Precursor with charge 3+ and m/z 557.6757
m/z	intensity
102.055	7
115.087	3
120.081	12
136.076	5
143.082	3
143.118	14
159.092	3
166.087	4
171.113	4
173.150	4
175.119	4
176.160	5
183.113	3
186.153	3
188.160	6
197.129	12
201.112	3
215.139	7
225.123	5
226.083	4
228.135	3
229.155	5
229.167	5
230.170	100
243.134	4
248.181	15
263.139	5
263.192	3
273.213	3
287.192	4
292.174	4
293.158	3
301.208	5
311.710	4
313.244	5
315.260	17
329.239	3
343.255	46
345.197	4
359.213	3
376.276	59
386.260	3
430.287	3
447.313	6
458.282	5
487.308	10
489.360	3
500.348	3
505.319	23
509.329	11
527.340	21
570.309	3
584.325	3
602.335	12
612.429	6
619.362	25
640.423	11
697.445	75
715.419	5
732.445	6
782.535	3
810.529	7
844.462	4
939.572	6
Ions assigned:
  102.06 imm. E
  143.12 internal LG-CO
  171.11 internal LG
  215.14 internal IE-CO
  225.12 internal IE-H2O
  228.14 internal LN
  230.17 intact tag
  243.13 internal IE
  315.26 a1
  343.26 b1
  376.28 y1
  487.31 y2-H2O
  505.32 y2
  509.33 b3-H2O
  527.34 b3
  602.34 y3-NH3
  612.43 a4
  619.36 y3
  640.42 b4
  697.45 b5
  715.42 y4-NH3
  732.45 y4
  782.54 a6
  810.53 b6
  844.46 y5-NH3
  939.57 b7
Best match: [TMT6plex]-LP[Oxidation]ALGIELNEK[TMT6plex]
Estimated confidence: 75%
Alternatives: nothing close

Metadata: enzyme=trypsin. MS2 spectra: HCD, acquired on Q Exactive HF.